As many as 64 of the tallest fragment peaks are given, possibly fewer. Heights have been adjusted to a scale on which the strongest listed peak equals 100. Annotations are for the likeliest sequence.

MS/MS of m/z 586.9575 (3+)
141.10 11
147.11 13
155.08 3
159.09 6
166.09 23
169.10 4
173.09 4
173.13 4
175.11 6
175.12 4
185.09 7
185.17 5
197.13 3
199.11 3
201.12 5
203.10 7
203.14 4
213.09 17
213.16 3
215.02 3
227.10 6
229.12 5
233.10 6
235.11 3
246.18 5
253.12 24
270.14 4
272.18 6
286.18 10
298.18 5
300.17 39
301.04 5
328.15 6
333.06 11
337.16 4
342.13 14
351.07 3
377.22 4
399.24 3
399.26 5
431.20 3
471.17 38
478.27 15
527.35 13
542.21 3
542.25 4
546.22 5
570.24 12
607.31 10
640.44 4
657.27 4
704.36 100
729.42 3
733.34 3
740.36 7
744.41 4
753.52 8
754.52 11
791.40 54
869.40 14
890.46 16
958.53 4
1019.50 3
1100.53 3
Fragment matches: 147.11 [y1 +K] | 246.18 [y2 +V] | 377.22 [y3 +M] | 478.27 [y4 +T] | 607.31 [y5 +E] | 704.36 [y6 +P] | 791.40 [y7 +S] | 890.46 [y8 +V] | 1019.50 [y9 +E] | 300.17 [b2 +LW] | 399.24 [b3 +V] | 740.36 [b6 +PDE] | 869.40 [b7 +E] | 272.18 [a2] | 185.09 [int(SP)] | 197.13 [int(VP)] | 199.11 [int(PE-CO)] | 201.12 [int(EV-CO)] | 213.09 [int(PD)] | 227.10 [int(PE)] | 229.12 [int(EV)] | 233.10 [int(TM)] | 328.15 [int(PET)] | 342.13 [int(PDE)] | 471.17 [int(PDEE)] | 570.24 [int(PDEEV)] | 657.27 [int(PDEEVS)] | 159.09 [Imm-W]
Peptide candidates:
- LWVPDEEVSPETMVK (99%)
Mods: none | Chemical formula: C79H123N17O26S | Monoisotopic mass: 1757.8546 Da | Precursor mass error: -2.2 ppm | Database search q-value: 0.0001 | Measured neutral mass: 1757.851 Da

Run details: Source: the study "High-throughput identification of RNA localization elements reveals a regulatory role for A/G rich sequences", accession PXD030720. The material is from Mus musculus. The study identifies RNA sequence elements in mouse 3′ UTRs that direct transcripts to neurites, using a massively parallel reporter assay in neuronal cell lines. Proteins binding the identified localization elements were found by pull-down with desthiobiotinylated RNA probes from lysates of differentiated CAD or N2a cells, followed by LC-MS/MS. The sample: material: RNA pull-down eluate from differentiated neuronal cell lysate; extract: desthiobiotinylated RNA affinity purification. Protease used: trypsin. The instrument was Q Exactive HF. Fragment m/z values are singly charged equivalents where a charge could be assigned, and as recorded otherwise.